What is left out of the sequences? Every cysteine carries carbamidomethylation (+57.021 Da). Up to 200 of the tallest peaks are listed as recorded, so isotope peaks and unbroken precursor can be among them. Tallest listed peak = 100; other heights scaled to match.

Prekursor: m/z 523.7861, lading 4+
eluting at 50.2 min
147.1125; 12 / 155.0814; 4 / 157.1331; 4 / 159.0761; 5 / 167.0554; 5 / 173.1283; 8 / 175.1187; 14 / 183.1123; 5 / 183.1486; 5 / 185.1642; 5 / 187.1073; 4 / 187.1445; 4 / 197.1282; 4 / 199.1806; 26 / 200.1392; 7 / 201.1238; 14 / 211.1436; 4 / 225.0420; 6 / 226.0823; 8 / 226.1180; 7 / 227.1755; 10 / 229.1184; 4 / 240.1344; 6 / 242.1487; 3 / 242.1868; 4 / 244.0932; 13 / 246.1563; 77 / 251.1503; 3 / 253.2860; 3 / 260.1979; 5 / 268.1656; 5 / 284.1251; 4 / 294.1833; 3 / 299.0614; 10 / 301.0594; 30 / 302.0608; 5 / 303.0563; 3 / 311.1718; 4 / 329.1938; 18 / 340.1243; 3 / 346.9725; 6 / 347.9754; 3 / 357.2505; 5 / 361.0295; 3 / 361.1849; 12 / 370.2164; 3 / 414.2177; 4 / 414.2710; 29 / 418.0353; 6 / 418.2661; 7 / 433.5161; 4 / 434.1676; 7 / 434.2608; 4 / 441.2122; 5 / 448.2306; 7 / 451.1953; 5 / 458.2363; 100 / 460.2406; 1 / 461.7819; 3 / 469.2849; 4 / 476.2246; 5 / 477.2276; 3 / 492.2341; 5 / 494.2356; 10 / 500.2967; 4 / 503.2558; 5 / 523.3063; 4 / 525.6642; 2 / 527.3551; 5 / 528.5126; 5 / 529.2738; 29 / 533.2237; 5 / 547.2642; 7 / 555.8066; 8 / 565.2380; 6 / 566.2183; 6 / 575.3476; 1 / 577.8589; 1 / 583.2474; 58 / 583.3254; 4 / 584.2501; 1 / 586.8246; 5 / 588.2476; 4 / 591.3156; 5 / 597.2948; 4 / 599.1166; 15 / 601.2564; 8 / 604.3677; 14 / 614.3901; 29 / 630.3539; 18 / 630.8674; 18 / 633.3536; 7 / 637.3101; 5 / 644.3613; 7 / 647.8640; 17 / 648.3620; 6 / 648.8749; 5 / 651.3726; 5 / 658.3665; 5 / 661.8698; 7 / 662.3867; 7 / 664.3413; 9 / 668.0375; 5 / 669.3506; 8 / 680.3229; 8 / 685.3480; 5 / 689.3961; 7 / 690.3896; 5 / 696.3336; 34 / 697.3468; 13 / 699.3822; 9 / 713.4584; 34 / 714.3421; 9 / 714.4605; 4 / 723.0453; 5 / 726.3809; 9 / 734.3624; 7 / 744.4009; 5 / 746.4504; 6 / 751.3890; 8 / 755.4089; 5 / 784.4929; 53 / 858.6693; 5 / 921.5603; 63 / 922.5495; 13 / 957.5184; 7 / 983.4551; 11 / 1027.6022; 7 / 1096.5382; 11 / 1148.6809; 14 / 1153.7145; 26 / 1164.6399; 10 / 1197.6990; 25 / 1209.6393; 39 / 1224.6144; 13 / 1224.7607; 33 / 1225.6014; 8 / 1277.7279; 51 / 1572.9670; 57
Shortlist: {"IIKIDDHM(ox)GVALAGLAPDAR": "99%"}
PTMs: oxidation on M8
Calculated monoisotopic mass: 2091.1147 Da
Matched intensity: 22%
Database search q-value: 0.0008
From protein: Proteasome subunit alpha type (PRE5, A0A1D8PRH6)
Protein's organism: Candida albicans
Peaks accounted for:
- y1, 175.1187
- a2, 199.1806
- b2, 227.1755
- LAG internal, 242.1487
- y2, 246.1563
- APD internal, 284.1251
- y3, 361.1849
- y4-NH3, 441.2122
- y4, 458.2363
- y5, 529.2738
- y12^2+, 555.8066
- b12^2+, 661.8698
- y7, 699.3822
- b11, 1209.6393
Another precursor seems to contribute: ENNKDLVENIHAVSIGPLK, charge 4, m/z 523.29; its peaks: y1 147.1125, b2 244.0932, y2 260.1979, y3 357.2505, y4 414.2710, y5 527.3551, b5 601.2564, y6 614.3901, y7 713.4584, b6 714.3421, y8 784.4929, y11 1148.6809, y12 1277.7279

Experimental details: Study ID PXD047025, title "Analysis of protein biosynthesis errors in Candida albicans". The sample is from Candida albicans. The study develops mass spectrometry and bioinformatics pipelines to detect low-level amino acid misincorporation across the Candida albicans proteome. It compares a wild-type strain with an engineered strain that misincorporates leucine at high levels at CUG codons. Each lysate was split into 8 gel fractions, and the fractions were reinjected using exclusion lists. Sample details: strain: T0; genotype: wild type; material: cells; medium: YPD; time: exponential phase (OD 1.0-1.5). Cleavage enzyme: trypsin. Measurements were performed with Q Exactive as the instrument.